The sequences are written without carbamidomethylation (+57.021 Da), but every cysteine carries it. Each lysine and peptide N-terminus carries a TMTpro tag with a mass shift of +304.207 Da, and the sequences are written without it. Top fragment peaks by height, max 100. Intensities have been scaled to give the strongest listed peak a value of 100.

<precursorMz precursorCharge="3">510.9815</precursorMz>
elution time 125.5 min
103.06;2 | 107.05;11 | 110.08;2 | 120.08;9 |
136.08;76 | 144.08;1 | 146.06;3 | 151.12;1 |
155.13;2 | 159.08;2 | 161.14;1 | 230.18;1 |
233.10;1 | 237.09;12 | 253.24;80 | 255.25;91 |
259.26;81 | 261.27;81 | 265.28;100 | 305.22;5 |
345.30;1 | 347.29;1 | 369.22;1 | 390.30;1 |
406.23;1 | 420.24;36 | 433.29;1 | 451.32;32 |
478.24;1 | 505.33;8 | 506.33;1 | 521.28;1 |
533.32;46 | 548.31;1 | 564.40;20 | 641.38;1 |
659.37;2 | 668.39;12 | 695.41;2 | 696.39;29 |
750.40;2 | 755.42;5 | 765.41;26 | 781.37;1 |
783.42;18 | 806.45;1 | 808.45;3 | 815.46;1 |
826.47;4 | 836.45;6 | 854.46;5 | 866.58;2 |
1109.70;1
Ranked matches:
1. DLYSALIK (prob. 99%)
Formula: C59[13C]14H121N11[15N]4O19; Monoisotopic mass: 1529.9314 Da; Explained intensity: 39%; Protein: CAAX prenyl protease (Zmpste24, G3HCM4); Observed mass: 1529.923 Da; Residues whose order the peaks leave open: none
Peak assignments: 136.08: immonium Y; 305.22: intact tag; 420.24: b1; 451.32: y1; 505.33: a2; 533.32: b2; 564.40: y2; 668.39: a3; 696.39: b3; 755.42: a4; 765.41: b4-H2O; 783.42: b4; 826.47: a5; 836.45: b5-H2O; 854.46: b5

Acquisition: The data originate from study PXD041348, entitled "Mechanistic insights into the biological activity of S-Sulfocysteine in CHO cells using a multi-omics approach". Organism(s): Cricetulus griseus. Sample details: run type: fraction series; strain: CHO-K1 GS; material: cells; extract: tryptic peptides, high pH reversed-phase fraction; fraction: fraction 3. Cleavage enzyme: trypsin. Note that the instrument was timsTOF Pro.